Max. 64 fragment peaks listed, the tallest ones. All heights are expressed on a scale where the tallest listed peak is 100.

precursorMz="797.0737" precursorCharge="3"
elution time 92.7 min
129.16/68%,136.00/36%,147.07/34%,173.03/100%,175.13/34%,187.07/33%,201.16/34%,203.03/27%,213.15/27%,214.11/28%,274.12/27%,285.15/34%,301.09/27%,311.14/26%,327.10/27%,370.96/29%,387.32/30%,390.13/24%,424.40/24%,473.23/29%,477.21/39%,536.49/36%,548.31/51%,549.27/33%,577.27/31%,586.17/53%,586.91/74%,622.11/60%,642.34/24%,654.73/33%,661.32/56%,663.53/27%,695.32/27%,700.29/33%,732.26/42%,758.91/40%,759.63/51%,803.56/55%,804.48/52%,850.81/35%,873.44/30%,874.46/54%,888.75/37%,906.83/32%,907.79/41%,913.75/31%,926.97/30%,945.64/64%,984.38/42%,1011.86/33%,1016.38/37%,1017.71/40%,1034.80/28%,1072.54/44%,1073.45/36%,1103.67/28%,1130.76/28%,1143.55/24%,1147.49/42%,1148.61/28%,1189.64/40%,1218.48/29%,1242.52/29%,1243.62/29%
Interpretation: KAENDLSEANVAMAAAAALASAATK (very high)
Mods: none; Theoretical neutral mass: 2388.1955 Da; Explained intensity: 38%; Bond coverage: 13 of 24; Neutral mass: 2388.199 Da
Peak annotations: y1 at 147.07, y4 at 390.13, y5 at 477.21, y6 at 548.31, y7 at 661.32, y8 at 732.26, y9 at 803.56, y10 at 874.46, y11 at 945.64, y11^2 at 473.23, y12 at 1016.38, y13 at 1147.49, y14 at 1218.48, b10 at 1072.54, b11^2 at 586.17, b12 at 1242.52, b12^2 at 622.11, b3-H2O at 311.14, a11 at 1143.55, a3 or y3-H2O at 301.09, b10+i at 1073.45, y13+i at 1148.61, b12+i at 1243.62

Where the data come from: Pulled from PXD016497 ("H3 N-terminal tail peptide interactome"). The sample was taken from Xenopus laevis. The sample: material: egg extract; extract: biotinylated H3.3 N-terminal tail peptide pull-down, streptavidin beads. The protease here was trypsin. Acquisition: HCD on Orbitrap Fusion. Fragment m/z values are accurate only to about 0.5.